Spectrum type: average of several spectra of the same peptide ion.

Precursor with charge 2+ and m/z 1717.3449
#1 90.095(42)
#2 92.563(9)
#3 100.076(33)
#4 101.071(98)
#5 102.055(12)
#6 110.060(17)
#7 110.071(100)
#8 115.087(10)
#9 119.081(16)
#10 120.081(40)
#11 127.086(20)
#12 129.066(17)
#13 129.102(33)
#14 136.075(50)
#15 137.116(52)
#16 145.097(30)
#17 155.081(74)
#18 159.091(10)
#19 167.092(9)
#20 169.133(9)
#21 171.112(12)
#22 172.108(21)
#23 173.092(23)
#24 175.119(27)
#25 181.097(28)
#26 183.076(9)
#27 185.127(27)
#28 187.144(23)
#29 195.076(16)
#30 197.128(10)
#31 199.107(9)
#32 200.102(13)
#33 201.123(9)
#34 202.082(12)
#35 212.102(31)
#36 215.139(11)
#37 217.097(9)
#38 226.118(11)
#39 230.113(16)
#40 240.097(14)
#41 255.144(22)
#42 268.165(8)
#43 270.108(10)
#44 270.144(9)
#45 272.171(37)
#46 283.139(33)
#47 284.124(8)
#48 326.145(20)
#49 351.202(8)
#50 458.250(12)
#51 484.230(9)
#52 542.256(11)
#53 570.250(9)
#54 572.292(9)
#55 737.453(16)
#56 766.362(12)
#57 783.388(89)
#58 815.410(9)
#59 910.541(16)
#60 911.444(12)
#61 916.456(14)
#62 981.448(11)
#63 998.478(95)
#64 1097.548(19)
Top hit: FLR(+10.01)DGQWSPK(+8.01)ATQATLSNAMDVSQPNNWPR
Certainty: very likely
Not ruled out: none
PTMs: a heavy SILAC label on R3 and a heavy SILAC label on K10
Explained intensity: 33%
Bond coverage: 7 of 29
Residues whose order the peaks leave open: F1-V22, P25-N26
What each peak is:
ion	m/z
y1	175.119
y2	272.171
y3	458.250
y4	572.292
y6	783.388
y7	911.444
y8	998.478
y2-NH3	255.144
y6-NH3	766.362
y8-NH3	981.448
internal PNN	326.145
immonium Q	101.071
immonium F	120.081
immonium W	159.091

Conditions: The sample originates from Escherichia coli. Fragmentation mode: HCD.